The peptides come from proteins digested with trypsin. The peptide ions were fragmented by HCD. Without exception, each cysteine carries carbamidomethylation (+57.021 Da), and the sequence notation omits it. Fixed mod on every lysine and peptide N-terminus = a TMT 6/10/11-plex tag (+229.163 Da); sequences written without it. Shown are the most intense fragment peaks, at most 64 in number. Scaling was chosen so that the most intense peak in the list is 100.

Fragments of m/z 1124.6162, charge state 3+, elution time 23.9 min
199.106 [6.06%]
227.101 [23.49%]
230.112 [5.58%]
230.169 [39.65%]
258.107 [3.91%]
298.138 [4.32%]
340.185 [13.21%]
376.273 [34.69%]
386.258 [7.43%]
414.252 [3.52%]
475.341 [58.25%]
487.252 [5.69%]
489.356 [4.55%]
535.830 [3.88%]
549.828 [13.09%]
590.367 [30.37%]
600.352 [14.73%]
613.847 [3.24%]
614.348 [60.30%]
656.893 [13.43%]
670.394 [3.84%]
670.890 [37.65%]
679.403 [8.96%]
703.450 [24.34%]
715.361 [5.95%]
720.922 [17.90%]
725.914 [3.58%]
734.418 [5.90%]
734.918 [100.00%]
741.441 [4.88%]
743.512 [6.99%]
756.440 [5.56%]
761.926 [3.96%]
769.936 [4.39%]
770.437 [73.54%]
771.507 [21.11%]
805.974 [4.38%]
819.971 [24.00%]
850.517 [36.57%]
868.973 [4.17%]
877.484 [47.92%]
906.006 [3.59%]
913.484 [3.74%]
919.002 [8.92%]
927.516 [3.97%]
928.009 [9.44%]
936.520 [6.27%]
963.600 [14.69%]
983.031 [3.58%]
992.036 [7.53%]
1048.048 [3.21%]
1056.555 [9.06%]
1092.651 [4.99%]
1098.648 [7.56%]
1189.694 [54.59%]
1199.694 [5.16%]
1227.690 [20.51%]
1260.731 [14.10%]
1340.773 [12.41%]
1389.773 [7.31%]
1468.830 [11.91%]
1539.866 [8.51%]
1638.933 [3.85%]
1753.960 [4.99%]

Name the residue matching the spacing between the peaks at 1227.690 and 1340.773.
Difference 113.083, in line with leucine or isoleucine (L/I) (residue mass 113.084).

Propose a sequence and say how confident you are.
PSKPTEEIQAVDTQEAPEIFLDVK
Assignment confidence: 99%

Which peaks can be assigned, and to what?
y1 at 376.273; y2 at 475.341; y3 at 590.367; y4 at 703.450; y5 at 850.517; y6 at 963.600; y7 at 1092.651; y8 at 1189.694; y9 at 1260.731; y10 at 1389.773; b2 at 414.252; b3 at 771.507; b3++ at 386.258; b6 at 1098.648; b6++ at 549.828; b7 at 1227.690; b7++ at 614.348; b8 at 1340.773; b8++ at 670.890; b9 at 1468.830; b9++ at 734.918; b10 at 1539.866; b10++ at 770.437; b11 at 1638.933; b11++ at 819.971; b12 at 1753.960; b12++ at 877.484; b13++ at 928.009; b14++ at 992.036; b15++ at 1056.555; b9-H2O++ at 725.914; b10-NH3++ at 761.926; b12-NH3++ at 868.973; b13-H2O++ at 919.002; b14-H2O++ at 983.031; b15-NH3++ at 1048.048; a3 at 743.512; a7 at 1199.694; internal-PT at 199.106; internal-PE at 227.101; internal-TQ at 230.112; internal-QE at 258.107; internal-EAP at 298.138; internal-PEI at 340.185; internal-PEIF at 487.252; internal-PEIFLD at 715.361; intact tag at 230.169

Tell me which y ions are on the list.
y1, y2, y3, y4, y5, y6, y7, y8, y9 and y10.

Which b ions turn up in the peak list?
b2, b3, b6, b7, b8, b9, b10, b11, b12, b13, b14 and b15.

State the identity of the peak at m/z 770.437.
m/z 770.437, ion b10++, the first 10 residues (PSKPTEEIQA), charge 2+.